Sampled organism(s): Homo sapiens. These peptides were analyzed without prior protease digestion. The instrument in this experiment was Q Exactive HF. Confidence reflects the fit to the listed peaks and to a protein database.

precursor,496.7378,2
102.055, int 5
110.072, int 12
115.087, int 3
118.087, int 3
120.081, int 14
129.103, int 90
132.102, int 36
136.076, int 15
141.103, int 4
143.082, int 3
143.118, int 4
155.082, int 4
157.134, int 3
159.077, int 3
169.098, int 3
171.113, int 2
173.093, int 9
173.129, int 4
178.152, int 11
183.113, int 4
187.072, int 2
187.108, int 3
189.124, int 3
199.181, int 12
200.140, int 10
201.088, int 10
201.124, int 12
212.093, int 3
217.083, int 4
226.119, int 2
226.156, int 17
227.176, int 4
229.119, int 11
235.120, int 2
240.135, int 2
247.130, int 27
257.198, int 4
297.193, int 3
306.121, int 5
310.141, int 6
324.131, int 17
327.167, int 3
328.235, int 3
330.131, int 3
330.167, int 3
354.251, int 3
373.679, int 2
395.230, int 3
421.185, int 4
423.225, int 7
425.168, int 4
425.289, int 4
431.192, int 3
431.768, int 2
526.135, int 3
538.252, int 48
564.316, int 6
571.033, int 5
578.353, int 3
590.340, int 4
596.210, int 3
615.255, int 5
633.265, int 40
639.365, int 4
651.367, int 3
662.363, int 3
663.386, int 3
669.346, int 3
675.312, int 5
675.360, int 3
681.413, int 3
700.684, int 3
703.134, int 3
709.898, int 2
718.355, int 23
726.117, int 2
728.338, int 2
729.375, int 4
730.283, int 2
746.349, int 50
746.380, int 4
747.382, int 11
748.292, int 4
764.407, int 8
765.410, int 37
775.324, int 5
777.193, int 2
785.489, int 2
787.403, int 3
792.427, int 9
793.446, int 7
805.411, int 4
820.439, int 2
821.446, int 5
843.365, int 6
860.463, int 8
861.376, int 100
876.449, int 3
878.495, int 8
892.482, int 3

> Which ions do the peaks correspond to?
132.10 y1, 247.13 y2, 669.35 y6, 187.07 b2, 324.13 b3, 421.19 b4, 633.27 b6, 746.35 b7, 373.68 b7++, 861.38 b8, 431.19 b8++, 229.12 y2-H2O, 306.12 b3-H2O, 615.26 b6-H2O, 728.34 b7-H2O, 843.37 b8-H2O, 159.08 a2, 718.36 a7, 310.14 int. PPD, 423.23 int. PPDL, 538.25 int. PPDLD, 102.06 imm(E), 110.07 imm(H)

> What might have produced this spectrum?
1) GEHPPDLDL (prob. 99%)